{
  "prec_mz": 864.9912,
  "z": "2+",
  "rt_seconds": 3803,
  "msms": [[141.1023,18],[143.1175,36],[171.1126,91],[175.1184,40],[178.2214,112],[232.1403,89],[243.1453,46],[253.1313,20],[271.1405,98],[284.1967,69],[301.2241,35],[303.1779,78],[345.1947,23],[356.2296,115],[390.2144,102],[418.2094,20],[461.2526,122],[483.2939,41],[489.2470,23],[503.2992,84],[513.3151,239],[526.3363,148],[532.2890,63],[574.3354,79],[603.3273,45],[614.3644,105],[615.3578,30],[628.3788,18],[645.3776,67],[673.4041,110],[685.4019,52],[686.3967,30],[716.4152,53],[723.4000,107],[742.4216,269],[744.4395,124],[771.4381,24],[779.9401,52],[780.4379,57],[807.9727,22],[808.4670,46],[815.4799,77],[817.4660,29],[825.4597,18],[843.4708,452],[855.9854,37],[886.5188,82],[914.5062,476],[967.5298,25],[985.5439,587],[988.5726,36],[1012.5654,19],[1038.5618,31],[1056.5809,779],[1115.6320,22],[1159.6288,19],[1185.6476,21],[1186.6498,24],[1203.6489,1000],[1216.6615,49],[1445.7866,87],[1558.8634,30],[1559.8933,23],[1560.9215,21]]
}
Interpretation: AVLK[+114.0429]FAAATGATPIAGR (near certain, 99%)
PTMs: a diglycine remnant of ubiquitin on K4
Formula: C77H129N23O22
Error: -0.2 ppm
Intensity explained: 87%
Backbone bonds with an ion: 14 of 16
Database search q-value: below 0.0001
Neutral mass: 1727.968 Da
Ion assignments:
y1 +R	175.1184
y2 +G	232.1403
y3 +A	303.1779
y5 +PI	513.3151
y6 +T	614.3644
y7 +A	685.4019
y8 +G	742.4216
y9 +T	843.4708
y10 +A	914.5062
y11 +A	985.5439
y12 +A	1056.5809
y13 +F	1203.6489
y14 +K[+114.0429]	1445.7866
y14++	723.4000
y15 +L	1558.8634
y15++	779.9401
b2 +AV	171.1126
b3 +L	284.1967
b4 +K[+114.0429]	526.3363
b5 +F	673.4041
b6 +A	744.4395
b7 +A	815.4799
b8 +A	886.5188
b11 +TGA	1115.6320
b12 +T	1216.6615
y9-H2O	825.4597
y11-H2O	967.5298
y12-H2O	1038.5618
y13-H2O	1185.6476
a2	143.1175
precursor-H2O++	855.9854
internal LK[+114.0429]	356.2296
internal K[+114.0429]F	390.2144
internal K[+114.0429]FA	461.2526
internal LK[+114.0429]F	503.2992
internal K[+114.0429]FAA	532.2890
internal LK[+114.0429]FA	574.3354
y15++ isotope	780.4379
y13-H2O isotope	1186.6498

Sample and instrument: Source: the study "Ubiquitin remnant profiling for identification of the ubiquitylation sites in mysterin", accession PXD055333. Taxon: Homo sapiens. Sample conditions: strain: HEK293T; material: cells; genotype: mysterin wild type overexpression; extract: K-ε-GG ubiquitin remnant peptide enrichment. Enzyme: trypsin. Mass spectrometer: Orbitrap Fusion Lumos. Fragmentation method: HCD.